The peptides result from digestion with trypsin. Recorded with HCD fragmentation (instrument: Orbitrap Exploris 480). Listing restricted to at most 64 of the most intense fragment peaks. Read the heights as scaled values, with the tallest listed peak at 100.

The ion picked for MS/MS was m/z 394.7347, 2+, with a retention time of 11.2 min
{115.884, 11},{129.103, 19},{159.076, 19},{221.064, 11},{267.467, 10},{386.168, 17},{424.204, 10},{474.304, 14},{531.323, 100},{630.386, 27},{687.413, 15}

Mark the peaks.
474.30 y4, 531.32 y5 +G, 630.39 y6 +V, 687.41 y7 +G, 159.08 b2 +TG

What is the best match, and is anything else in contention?
TGVGVLSR
Assignment confidence: 99%
Alternative assignments: n/a

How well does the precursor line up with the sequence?
The calculated m/z is 394.7349, so the error is -0.4 ppm.

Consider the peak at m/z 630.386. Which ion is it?
m/z 630.386 is y6: the last 6 residues (VGVLSR), charge 1+.

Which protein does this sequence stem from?
Nicotinate-nucleotide--dimethylbenzimidazole phosphoribosyltransferase (cobT, A0A4P9CBV6), residues 96 to 103.